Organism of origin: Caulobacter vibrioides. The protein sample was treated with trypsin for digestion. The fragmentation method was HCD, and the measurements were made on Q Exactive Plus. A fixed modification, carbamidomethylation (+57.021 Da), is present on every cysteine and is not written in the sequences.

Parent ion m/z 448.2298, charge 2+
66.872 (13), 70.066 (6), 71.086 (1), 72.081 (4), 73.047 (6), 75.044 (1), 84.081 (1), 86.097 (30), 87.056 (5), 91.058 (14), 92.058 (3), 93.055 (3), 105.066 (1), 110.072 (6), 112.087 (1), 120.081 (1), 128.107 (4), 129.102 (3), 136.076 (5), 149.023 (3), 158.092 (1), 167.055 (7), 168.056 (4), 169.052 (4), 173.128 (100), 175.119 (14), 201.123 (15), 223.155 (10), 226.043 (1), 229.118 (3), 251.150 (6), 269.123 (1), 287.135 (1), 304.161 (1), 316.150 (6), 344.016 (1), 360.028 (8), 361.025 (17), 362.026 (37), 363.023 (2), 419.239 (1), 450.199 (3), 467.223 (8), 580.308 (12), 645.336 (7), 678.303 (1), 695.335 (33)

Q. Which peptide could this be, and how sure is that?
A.
1. SIDIYER (confident)

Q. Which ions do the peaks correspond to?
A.
y1 175.119
y2 304.161
y3 467.223
y4 580.308
y5 695.335
b2 201.123
b3 316.150
y1-NH3 158.092
y2-NH3 287.135
y3-NH3 450.199
y5-NH3 678.303
a2 173.128
internal ID 229.118
immonium L/I 86.097
immonium R-NH3 112.087
immonium Y 136.076

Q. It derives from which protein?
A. Exodeoxyribonuclease 7 small subunit (xseB, B8GXC6), residues 40 to 46.

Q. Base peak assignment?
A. Peak m/z 173.128 -> a2: the first 2 residues (SI), charge 1+, minus CO.